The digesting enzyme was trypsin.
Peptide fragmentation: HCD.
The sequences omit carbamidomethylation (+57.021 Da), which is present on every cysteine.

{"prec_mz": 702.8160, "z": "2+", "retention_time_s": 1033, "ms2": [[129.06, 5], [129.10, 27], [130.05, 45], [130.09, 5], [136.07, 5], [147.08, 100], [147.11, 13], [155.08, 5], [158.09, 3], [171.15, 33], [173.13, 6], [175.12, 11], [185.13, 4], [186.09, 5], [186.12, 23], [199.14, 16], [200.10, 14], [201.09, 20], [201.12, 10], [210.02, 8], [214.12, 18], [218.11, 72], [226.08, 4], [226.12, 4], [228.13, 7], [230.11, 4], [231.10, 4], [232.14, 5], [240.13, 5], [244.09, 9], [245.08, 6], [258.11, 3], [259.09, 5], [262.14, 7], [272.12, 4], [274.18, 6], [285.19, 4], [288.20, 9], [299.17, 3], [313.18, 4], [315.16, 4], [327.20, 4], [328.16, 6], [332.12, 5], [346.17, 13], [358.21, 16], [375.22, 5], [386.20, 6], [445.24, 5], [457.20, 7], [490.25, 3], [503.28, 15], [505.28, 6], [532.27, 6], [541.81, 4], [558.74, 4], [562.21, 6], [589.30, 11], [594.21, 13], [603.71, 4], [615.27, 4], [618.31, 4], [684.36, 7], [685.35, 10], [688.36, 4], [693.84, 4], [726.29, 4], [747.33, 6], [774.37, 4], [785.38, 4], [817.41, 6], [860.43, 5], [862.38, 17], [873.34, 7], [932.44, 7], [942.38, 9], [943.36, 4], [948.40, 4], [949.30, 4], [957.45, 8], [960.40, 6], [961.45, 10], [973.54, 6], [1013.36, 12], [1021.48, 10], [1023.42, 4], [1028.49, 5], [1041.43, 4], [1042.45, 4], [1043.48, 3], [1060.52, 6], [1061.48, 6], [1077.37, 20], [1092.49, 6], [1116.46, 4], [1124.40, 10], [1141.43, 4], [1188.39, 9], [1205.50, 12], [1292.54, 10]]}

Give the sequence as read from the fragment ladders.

A precursor at m/z 702.8160 with charge 2+ means a neutral mass of 1403.617 Da.

Reading the y ions from the C-terminus, with water plus a proton (19.018) as the start:
y1 147.08: +128.06 = Q
y2 218.11: +71.03 = A
y(n) 346.17: +128.06 = a gap, perhaps Q, or A + G
y(n) 445.24: +99.07 = V
y(n) 532.27: +87.03 = S
Difference between MH+ and the last y ion: 872.35 = unidentified residues

Beginning at a proton (1.007), read the b ions from the N-terminus:
b2 214.12: +213.11 = a gap, perhaps G + R, or N + V
b3 328.16: +114.04 = N
b4 457.20: +129.04 = E
b6 615.27: +158.07 = a gap, perhaps A + S, or G + T
b8 873.34: +258.07 = a gap consistent with E + E
b(n) 1116.46: +243.12 = a gap, perhaps D + K, or G + W, or R + S
Going from the last b ion to the whole peptide (MH+ minus water): 270.15 = a gap, perhaps N + R

Joining the ladders at b 1116.46 and y 346.17: 57.00 = G
Joining the ladders at b 1116.46 and y 218.11: 71.06 = A

Combined: [gap 213.11]NE[gap 158.07][gap 258.07]SVGAAQ. These steps give only the mass of each gap.

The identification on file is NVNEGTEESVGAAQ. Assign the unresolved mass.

- NV: calculated 213.111, observed 213.11
- GT: calculated 158.069, observed 158.07
- EE: calculated 258.085, observed 258.07
Whole peptide: calculated 1403.616 Da, measured 1403.617.

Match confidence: firm
Fragment ions: y1-H2O (129.06) | y1-NH3 (130.05) | y1 (147.08) | a2 (186.12) | y2-H2O (200.10) | y2-NH3 (201.09) | b2 (214.12) | y2 (218.11) | internal VGA (228.13) | y3-NH3 (272.12) | internal VGAA (299.17) | internal SVGA (315.16) | b3 (328.16) | y4 (346.17) | y5 (445.24) | b4 (457.20) | y6 (532.27) | b6 (615.27) | b7-H2O (726.29) | b8 (873.34) | b9-H2O (942.38) | b9-NH3 (943.36) | b9 (960.40) | b10-H2O (1041.43) | b11 (1116.46)